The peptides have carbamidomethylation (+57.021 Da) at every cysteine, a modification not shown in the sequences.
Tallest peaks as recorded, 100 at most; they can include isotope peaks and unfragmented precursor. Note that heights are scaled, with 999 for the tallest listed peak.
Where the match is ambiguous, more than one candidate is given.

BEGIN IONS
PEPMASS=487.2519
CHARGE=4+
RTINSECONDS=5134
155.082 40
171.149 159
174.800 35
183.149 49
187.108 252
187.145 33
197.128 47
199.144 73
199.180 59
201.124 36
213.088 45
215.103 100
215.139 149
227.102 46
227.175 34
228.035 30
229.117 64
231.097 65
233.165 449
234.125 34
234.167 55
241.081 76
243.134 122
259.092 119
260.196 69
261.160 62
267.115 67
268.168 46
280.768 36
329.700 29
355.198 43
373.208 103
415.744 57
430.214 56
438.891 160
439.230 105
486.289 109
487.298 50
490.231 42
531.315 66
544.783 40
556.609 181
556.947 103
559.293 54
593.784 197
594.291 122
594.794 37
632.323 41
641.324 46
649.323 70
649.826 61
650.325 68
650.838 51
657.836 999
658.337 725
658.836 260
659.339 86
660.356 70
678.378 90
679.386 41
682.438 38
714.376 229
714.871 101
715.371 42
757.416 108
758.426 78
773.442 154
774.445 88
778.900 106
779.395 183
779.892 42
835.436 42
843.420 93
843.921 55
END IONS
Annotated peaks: y10 2+ = 657.836; y10 2+ isotope = 658.337; a2 = 233.165; y10 2+ 2nd isotope = 658.836; y11 2+ = 714.376; y12 2+ isotope = 779.395; y10 3+ = 438.891; int(IE-CO) = 215.139; int(IE) = 243.134; int(EE) = 259.092; y12 2+ = 778.900; y10 3+ isotope = 439.230; y11 2+ isotope = 714.871; y13 2+ = 843.420; y10 2+ 3rd isotope = 659.339; int(EE-H2O) = 241.081; y10-NH3 2+ = 649.323; y10-NH3 2+ 2nd isotope = 650.325; int(EE-CO) = 231.097; b2 = 261.160; y10-NH3 2+ isotope = 649.826; y6 2+ = 415.744; y13 2+ isotope = 843.921; a2 isotope = 234.167; int(PE) = 227.102; y11 2+ 2nd isotope = 715.371; y12 2+ 2nd isotope = 779.892; b5 = 632.323; y8 2+ = 544.783
Best match: FIEEIPEEERRELEK
Match probability: 98%
Molecular formula: C85H136N22O30
Calculated mass: 1944.9793 Da
Species: Aquifex aeolicus
Stretches of unproven order: F1-I2, P6-E7, R10-K15

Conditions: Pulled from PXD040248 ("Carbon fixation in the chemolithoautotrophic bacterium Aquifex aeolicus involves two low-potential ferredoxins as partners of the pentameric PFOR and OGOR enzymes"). The sample was taken from Aquifex aeolicus. The digest was prepared with trypsin. Instrument used: Q Exactive. Fragmentation used: HCD.